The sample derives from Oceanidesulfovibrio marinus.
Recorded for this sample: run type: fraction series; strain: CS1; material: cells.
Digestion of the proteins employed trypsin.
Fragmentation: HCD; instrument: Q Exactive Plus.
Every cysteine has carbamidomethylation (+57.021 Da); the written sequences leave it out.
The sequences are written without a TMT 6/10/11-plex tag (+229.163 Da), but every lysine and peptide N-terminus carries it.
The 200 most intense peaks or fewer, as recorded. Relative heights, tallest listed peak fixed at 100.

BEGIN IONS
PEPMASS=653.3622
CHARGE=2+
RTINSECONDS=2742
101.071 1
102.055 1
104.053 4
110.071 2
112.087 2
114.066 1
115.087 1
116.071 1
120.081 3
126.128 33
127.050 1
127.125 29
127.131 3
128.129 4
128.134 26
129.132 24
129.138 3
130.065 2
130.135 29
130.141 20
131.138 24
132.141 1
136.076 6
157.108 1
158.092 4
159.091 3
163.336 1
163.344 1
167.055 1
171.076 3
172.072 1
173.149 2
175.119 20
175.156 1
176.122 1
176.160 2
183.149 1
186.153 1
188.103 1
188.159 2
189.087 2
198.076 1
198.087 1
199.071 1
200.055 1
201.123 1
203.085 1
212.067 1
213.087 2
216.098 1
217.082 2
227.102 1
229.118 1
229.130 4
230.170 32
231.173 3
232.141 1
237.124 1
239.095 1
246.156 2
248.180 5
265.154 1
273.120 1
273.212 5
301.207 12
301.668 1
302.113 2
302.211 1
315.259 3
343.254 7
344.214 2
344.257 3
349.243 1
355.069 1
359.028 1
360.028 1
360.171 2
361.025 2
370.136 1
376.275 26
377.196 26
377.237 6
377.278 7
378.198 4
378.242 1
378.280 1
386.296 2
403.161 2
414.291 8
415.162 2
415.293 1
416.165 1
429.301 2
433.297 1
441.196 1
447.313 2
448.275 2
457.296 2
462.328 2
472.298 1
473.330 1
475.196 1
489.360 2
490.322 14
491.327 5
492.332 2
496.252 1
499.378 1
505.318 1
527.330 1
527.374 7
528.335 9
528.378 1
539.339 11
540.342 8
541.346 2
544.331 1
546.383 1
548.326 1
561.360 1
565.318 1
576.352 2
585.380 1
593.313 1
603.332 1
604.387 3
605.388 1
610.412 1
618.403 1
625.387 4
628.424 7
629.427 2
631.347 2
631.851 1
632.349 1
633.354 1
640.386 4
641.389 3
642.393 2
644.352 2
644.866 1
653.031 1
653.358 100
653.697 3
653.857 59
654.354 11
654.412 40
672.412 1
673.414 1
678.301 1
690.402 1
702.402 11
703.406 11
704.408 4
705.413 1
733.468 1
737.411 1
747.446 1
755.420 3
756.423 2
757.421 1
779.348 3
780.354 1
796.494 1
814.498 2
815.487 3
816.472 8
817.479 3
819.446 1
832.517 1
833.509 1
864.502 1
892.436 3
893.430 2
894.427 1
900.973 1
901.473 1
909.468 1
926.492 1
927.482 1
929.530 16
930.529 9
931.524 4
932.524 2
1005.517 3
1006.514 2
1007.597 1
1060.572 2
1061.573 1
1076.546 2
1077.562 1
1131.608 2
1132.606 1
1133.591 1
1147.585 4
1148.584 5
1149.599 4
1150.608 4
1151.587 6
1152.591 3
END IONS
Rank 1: ALLTWDMAR
Conf.: high, 99%
PTMs: only the fixed ones; Chemical formula: C56[13C]4H97N14[15N]O15S; Monoisotopic mass: 1304.7114 Da; Precursor mass error: -1.2 ppm; Backbone bonds with an ion: 8 of 8; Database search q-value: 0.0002; From protein: Polysaccharide deacetylase family protein (DQK91_16300, A0A6P1ZD07); Protein positions: 124-132; Taxon: Oceanidesulfovibrio marinus; Precursor neutral mass: 1304.710 Da
Fragment matches:
104.053	immonium M
112.087	immonium R-NH3
126.128	tag reporter
127.125	tag reporter
127.131	tag reporter
128.129	tag reporter
128.134	tag reporter
129.132	tag reporter
129.138	tag reporter
130.135	tag reporter
130.141	tag reporter
131.138	tag reporter
132.141	tag reporter M+1
157.108	y1-H2O
158.092	y1-NH3
159.091	immonium W
175.119	y1
176.122	y1 M+1
229.130	y2-NH3
230.170	intact tag
231.173	intact tag M+1
246.156	y2
273.212	a1
301.207	b1
302.211	b1 M+1
360.171	y3-NH3
377.196	y3
378.198	y3 M+1
386.296	a2
403.161	internal TWD
414.291	b2
415.293	b2 M+1
475.196	y4-NH3
499.378	a3
527.374	b3
528.378	b3 M+1
610.412	b4-H2O
628.424	b4
629.427	b4 M+1
644.352	p-H2O++
653.358	p++
653.857	p++ M+1
654.354	p++ M+2
678.301	y5
779.348	y6
780.354	y6 M+1
796.494	b5-H2O
814.498	b5
892.436	y7
929.530	b6
930.529	b6 M+1
1005.517	y8
1006.514	y8 M+1
1060.572	b7
1061.573	b7 M+1
1131.608	b8
1132.606	b8 M+1